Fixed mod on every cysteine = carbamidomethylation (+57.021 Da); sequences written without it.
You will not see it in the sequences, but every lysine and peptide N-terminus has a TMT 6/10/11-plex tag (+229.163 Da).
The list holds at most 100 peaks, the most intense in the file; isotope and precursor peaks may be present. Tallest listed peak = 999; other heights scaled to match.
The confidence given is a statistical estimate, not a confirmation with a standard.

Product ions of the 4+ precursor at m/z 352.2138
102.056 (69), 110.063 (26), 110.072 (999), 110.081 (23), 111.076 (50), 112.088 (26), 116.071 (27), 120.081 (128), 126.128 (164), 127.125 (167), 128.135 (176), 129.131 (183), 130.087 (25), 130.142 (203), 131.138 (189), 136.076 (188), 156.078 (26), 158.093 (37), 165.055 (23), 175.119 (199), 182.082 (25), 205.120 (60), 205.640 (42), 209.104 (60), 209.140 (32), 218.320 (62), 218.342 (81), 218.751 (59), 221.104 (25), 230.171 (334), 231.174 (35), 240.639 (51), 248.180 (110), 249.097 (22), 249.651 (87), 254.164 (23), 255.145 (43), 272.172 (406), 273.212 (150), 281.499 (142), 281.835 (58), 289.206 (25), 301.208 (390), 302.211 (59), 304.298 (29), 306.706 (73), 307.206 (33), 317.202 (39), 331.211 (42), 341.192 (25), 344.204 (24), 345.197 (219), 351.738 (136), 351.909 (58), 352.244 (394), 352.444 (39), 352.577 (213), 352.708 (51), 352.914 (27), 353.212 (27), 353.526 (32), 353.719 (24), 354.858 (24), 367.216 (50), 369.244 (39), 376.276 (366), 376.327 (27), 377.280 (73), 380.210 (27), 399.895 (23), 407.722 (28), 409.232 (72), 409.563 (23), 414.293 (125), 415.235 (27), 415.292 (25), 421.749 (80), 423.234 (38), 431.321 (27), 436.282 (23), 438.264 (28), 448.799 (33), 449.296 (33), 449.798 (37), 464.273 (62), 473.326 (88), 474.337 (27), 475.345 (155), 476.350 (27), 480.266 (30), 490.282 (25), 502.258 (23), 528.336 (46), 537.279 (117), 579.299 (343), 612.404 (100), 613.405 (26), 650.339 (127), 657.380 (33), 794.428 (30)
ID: ALNEHHVK
Conf.: near certain, 99%
Modifications: only the fixed ones
Explained intensity: 46%
Backbone bonds with an ion: 7 of 7
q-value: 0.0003
Protein: KRR1 small subunit processome component (Krr1, A6IGI0)
Protein positions: 81-88
Organism: Rattus norvegicus
Precursor neutral mass: 1404.826 Da
Peak labels:
376.276  y1 +K
475.345  y2 +V
612.404  y3 +H
306.706  y3^2
301.208  b1 +A
414.293  b2 +L
528.336  b3 +N
657.380  b4 +E
794.428  b5 +H
273.212  a1
102.056  immonium E
110.072  immonium H
230.171  tag ion
126.128  reporter ion
127.125  reporter ion
128.135  reporter ion
129.131  reporter ion
130.142  reporter ion
131.138  reporter ion
111.076  immonium H isotope
231.174  tag ion isotope
302.211  b1 isotope
307.206  y3^2 isotope
377.280  y1 isotope
415.292  b2 isotope
476.350  y2 isotope
613.405  y3 isotope

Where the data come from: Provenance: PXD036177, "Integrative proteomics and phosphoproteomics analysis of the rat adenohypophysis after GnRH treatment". Species of origin: Rattus norvegicus. Recorded for this sample: material: adenohypophysis; multiplexed conditions: negative control and GnRH (gonadorelin) treated. Digest: trypsin. Mass spectrometer Q Exactive HF, fragmentation HCD.